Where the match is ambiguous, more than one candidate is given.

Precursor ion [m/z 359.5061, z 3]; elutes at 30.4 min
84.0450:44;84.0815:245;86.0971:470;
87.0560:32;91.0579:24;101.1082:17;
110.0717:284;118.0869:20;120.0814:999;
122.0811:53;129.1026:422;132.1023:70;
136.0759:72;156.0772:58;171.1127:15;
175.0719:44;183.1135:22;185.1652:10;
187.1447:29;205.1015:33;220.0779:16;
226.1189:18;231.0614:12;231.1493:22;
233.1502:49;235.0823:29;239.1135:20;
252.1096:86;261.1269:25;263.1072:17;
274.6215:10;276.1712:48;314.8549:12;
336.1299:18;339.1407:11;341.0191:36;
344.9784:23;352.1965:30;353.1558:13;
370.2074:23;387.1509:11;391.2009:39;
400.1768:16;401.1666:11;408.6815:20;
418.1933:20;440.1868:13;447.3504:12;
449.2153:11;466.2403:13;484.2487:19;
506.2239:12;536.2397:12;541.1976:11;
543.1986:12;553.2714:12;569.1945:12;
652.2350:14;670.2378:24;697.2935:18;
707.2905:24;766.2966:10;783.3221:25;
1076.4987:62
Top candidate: FKDDSNHTI 99%
PTMs: none
Elemental formula: C46H69N13O17
Theoretical neutral mass: 1075.4934 Da
Matched intensity: 67%
Cleavages seen: 7 of 8
Protein: Ras-related protein Rab-4A (RAB4A, P20338)
Measured neutral mass: 1075.496 Da
Peaks accounted for:
imm(K-NH3): 84.0815
imm(L/I): 86.0971
imm(N): 87.0560
imm(K): 101.1082
imm(H): 110.0717
imm(F): 120.0814
y1: 132.1023
int. DD: 231.0614
y2: 233.1502
int. HT: 239.1135
int. NH: 252.1096
b2: 276.1712
int. SNH: 339.1407
y3-H2O: 352.1965
int. NHT: 353.1558
y3: 370.2074
b3: 391.2009
y7^2: 401.1666
int. SNHT: 440.1868
y4-H2O: 466.2403
y4: 484.2487
b4: 506.2239
y5-H2O: 553.2714
b6: 707.2905
y7-H2O: 783.3221
prec: 1076.4987

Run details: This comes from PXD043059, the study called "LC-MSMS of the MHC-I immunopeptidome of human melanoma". Sample species: Homo sapiens. Sample conditions: extract: MHC class I immunoprecipitated peptides. The experiment did not involve protease digestion of the sample. Spectra were acquired on orbitrap.